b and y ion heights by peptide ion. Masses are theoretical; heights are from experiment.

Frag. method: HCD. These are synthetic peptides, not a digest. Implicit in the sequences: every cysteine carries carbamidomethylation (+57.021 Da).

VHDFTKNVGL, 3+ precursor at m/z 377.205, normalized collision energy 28
132.102	100	y1
189.123	31	y2
237.135	84	b2
300.642	2	b5^2
352.162	45	b3
364.690	9	b6^2
421.711	36	b7^2
471.246	19	b8^2
499.230	22	b4
499.756	10	b9^2
530.330	17	y5
600.278	29	b5
728.373	31	b6
842.416	3	b7

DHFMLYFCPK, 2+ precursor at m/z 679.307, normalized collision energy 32
147.113	7	y1
244.166	35	y2
253.093	100	b2
400.162	46	b3
404.196	22	y3
531.202	11	b4
551.265	12	y4
621.794	7	y9^2
644.286	10	b5
714.328	16	y5
807.349	9	b6
827.412	18	y6
954.418	4	b7
958.453	27	y7
1105.521	33	y8
1114.448	2	b8

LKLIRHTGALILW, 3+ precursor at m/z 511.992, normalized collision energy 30
205.097	47	y1
242.186	2	b2
318.181	15	y2
355.270	1	b3
460.295	1	b8^2
468.354	1	b4
495.814	30	b9^2
544.349	1	y4
552.356	100	b10^2
608.898	68	b11^2
624.456	1	b5
665.440	21	b12^2
761.514	1	b6
990.621	2	b9
1103.705	5	b10
1216.789	2	b11

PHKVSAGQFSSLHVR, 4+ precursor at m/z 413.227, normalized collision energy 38
175.119	100	y1
206.127	43	y3^2
235.119	88	b2
274.187	45	y2
349.701	19	y6^2
363.214	13	b3
403.219	8	b8^2
411.246	92	y3
423.235	13	y7^2
524.330	41	y4
611.362	69	y5
620.328	14	b12^2
698.394	100	y6
805.432	11	b8
845.463	35	y7

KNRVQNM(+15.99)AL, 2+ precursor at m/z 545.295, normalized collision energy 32
132.102	22	y1
203.139	31	y2
370.712	40	b6^2
399.246	32	b3
444.229	95	b7^2
464.217	13	y4
479.748	100	b8^2
498.315	16	b4
626.373	71	b5
740.416	66	b6
887.452	24	b7
961.488	46	y8

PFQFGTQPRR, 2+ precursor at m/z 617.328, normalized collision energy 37
175.119	100	y1
245.128	98	b2
373.187	75	b3
428.273	24	y3
431.238	14	y7^2
495.267	46	y8^2
520.255	12	b4
568.802	64	y9^2
657.379	9	y5
714.401	31	y6
806.383	7	b7
861.469	37	y7
903.436	17	b8
989.528	30	y8
1059.537	16	b9
1136.596	13	y9

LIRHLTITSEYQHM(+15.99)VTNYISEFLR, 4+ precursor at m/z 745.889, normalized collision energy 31
175.119	22	y1
227.175	15	b2
288.203	8	y2
317.213	5	b5^2
326.177	5	y5^2
367.737	20	b6^2
383.277	5	b3
424.279	9	b7^2
435.271	10	y3
520.335	11	b4
564.314	15	y4
647.340	7	b16^3
651.346	100	y5
734.467	11	b6
764.430	28	y6
777.404	7	b19^3
870.448	12	b14^2
908.938	8	y14^2
919.983	9	b15^2
927.493	10	y7
1027.528	22	b17^2
1041.536	20	y8
1109.060	8	b18^2

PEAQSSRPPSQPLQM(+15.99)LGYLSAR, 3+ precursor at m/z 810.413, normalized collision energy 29
175.119	69	y1
227.103	100	b2
298.140	40	b3
427.212	14	b8^2
583.283	48	b11^2
632.840	47	y11^2
666.357	49	y6
688.352	31	b13^2
740.385	28	y13^2
756.363	31	b7
788.911	30	y14^2
837.438	32	y15^2
926.476	37	y8
1002.520	45	y18^2
1054.535	31	y9
1102.068	71	y20^2
1166.589	60	y21^2

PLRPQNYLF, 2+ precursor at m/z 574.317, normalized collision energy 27
166.086	27	y1
211.144	1	b2
279.170	19	y2
353.703	21	b6^2
367.245	11	b3
435.235	100	b7^2
491.777	45	b8^2
592.357	5	b5
706.399	27	b6
781.388	5	y6
869.463	71	b7
937.489	7	y7
982.547	27	b8
1050.573	3	y8